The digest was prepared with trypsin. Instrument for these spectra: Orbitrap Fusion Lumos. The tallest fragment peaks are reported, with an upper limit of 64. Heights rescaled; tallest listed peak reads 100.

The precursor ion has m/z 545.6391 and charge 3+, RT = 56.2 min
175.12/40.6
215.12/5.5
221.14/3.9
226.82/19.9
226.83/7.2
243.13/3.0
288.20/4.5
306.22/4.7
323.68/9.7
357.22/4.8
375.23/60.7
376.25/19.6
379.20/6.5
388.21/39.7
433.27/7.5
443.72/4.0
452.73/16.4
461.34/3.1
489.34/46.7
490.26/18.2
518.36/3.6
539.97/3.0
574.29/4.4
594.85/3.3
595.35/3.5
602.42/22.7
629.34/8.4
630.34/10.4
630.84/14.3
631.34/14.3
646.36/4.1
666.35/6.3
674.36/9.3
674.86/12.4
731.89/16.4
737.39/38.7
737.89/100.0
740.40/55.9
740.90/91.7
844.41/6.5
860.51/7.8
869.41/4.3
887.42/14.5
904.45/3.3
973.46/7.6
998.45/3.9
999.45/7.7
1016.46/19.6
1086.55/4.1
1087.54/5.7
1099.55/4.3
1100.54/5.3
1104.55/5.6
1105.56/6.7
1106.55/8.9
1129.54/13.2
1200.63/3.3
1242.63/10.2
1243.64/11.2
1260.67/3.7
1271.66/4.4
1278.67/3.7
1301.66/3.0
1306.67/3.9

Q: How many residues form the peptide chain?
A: Its length is 11 residues.

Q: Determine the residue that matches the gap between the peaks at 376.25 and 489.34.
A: The gap equals 113.09 and corresponds to leucine or isoleucine (L/I), which has a residue mass of 113.08.

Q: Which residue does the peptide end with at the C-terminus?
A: Arginine (R)

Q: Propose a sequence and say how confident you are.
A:
1) (+304.21)-ALLEEERDSLR - 0.99

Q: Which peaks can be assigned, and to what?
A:
175.12 y1+
288.20 y2+
375.23 y3+
490.26 y4+
646.36 y5+
323.68 y5++
388.21 y6++
904.45 y7+
452.73 y7++
630.34 y10++
376.25 b1+
489.34 b2+
602.42 b3+
860.51 b5+
1260.67 b8+
630.84 b8++
674.36 b9++
357.22 y3-H2O+
629.34 y5-NH3+
379.20 y6-H2O++
887.42 y7-NH3+
443.72 y7-H2O++
1016.46 y8-NH3+
1129.54 y9-NH3+
1242.63 y10-NH3+
1243.64 b8-NH3+
461.34 a2+
243.13 internal LE
631.34 b8++ M+1
674.86 b9++ M+1